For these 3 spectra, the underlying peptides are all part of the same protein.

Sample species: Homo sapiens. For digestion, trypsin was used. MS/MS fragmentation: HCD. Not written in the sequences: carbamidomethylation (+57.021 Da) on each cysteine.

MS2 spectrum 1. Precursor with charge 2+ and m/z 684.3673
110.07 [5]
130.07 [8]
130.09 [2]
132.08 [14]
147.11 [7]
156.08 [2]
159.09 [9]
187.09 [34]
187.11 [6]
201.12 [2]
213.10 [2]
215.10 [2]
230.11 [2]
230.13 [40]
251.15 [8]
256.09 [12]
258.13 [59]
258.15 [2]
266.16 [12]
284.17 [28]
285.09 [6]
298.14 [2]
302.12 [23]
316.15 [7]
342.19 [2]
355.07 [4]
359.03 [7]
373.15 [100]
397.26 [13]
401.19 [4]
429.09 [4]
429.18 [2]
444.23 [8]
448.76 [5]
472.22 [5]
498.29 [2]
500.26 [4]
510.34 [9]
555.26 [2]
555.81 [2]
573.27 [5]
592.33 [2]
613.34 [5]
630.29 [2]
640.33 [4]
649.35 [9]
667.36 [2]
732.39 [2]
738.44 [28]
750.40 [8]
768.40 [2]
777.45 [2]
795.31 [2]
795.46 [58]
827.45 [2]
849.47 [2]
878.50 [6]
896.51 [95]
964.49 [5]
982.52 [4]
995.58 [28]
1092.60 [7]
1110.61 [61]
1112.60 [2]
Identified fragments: y(1) +K 147.11; y(2) +H 284.17; y(3) +L 397.26; y(4) +L 510.34; y(6) +PM 738.44; y(7) +G 795.46; y(8) +T 896.51; y(8)++ 448.76; y(9) +V 995.58; y(9)++ 498.29; y(10) +D 1110.61; y(10)++ 555.81; b(2) +AW 258.13; b(3) +D 373.15; b(4) +V 472.22; b(5) +T 573.27; b(6) +G 630.29; y(1)-NH3 130.09; y(2)-H2O 266.16; y(8)-H2O 878.50; y(10)-H2O 1092.60; y(11)-NH3++ 640.33; b(5)-H2O 555.26; a(2) 230.13; a(4) 444.23; internal-DV-CO 187.11; internal-VT 201.12; internal-DV 215.10; internal-LH 251.15; internal-DVT-H2O 298.14; internal-WD 302.12; internal-DVT 316.15; internal-PML 342.19; internal-WDV 401.19; internal-PMLLH 592.33; Imm-H 110.07; Imm-W 159.09
Best hit: AWDVTGPMLLHK (prob. 99%)

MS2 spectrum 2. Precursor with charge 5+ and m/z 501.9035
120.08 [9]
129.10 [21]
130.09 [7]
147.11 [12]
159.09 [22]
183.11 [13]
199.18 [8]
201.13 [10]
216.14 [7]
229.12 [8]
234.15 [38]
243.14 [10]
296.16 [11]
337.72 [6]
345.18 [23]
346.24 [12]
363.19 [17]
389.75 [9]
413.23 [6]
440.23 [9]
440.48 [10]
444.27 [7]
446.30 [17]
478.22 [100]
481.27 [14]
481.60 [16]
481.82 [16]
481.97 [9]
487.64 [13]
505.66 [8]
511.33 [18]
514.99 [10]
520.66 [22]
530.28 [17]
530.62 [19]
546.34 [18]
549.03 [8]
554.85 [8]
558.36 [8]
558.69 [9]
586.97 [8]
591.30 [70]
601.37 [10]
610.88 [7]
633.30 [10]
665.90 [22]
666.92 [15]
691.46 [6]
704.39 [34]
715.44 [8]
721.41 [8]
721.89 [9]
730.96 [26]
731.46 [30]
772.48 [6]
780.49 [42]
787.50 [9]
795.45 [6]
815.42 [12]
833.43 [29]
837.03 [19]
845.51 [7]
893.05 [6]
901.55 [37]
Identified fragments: y(1) +K 147.11; y(2) +S 234.15; y(3) +E 363.19; y(4) +D 478.22; y(5) +L 591.30; y(5)++ 296.16; y(6) +L 704.39; y(7) +E 833.43; b(2)++ +KK 129.10; b(6) 691.46; b(6)++ 346.24; b(7)++ +S 389.75; b(8)++ +L 446.30; b(9)++ +A 481.82; b(10)++ +E 546.34; b(13)++ +KIQ 730.96; b(13)+++ 487.64; b(14)++ +V 780.49; b(14)+++ 520.66; b(15)++ +L 837.03; b(15)+++ 558.36; b(16)++ +E 901.55; b(16)+++ 601.37; y(1)-NH3 130.09; y(2)-H2O 216.14; y(3)-H2O 345.18; y(7)-H2O 815.42; b(6)-NH3++ 337.72; b(16)-NH3++ 893.05; internal-LS-H2O 183.11; internal-LS 201.13; internal-LD 229.12; internal-LE 243.14; b(15)+++ 13C 558.69; b(13)++ 13C 731.46
Best hit: KKLHALSLAEKIQVLELLDESK (prob. 99%)

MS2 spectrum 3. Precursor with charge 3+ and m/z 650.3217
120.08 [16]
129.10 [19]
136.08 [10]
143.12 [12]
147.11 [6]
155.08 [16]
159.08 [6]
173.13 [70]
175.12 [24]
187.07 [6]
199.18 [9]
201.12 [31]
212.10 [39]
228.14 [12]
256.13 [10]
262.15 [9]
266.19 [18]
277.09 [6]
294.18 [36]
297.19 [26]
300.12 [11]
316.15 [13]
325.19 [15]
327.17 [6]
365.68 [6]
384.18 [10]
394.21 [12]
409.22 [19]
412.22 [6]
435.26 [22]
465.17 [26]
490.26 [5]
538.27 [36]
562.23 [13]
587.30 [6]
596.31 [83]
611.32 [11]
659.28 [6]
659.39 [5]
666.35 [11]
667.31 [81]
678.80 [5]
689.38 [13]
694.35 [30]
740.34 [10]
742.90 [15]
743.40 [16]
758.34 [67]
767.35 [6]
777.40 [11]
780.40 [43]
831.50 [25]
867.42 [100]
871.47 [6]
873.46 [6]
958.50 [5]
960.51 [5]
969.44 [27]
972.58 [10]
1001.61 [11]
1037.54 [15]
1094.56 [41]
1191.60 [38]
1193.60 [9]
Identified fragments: y(1) +R 175.12; y(2) +S 262.15; y(3) +F 409.22; y(4) +E 538.27; y(5) +E 667.31; y(6) +L 780.40; y(7) +S 867.42; y(9) +GL 1037.54; y(10) +G 1094.56; y(11) +P 1191.60; y(11)++ 596.31; y(14)++ +PPV 742.90; b(4) 465.17; b(5) +P 562.23; b(6) +P 659.28; b(7) +V 758.34; b(10) +PGG 969.44; y(11)-H2O++ 587.30; b(3)-H2O 300.12; b(7)-CH4SO 694.35; b(7)-H2O 740.34; internal-PG 155.08; internal-LS-CO 173.13; internal-LS 201.12; internal-PGG 212.10; internal-GGL 228.14; internal-EM[+15.9949] 277.09; internal-PPV 294.18; internal-PGGL 325.19; internal-PGGLS 412.22; Imm-F 120.08; y(14)++ 13C 743.40
Best hit: TSEM[+15.9949]PPVPGGLSLEEFSR (prob. 99%)

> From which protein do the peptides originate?
Tigger transposable element-derived protein 3 (TIGD3, Q6B0B8).

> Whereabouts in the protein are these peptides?
KKLHALSLAEKIQVLELLDESK (7-28), AWDVTGPMLLHK (94-105), TSEMPPVPGGLSLEEFSR (377-394).

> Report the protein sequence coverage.
52 of 471 residues, which is 11%.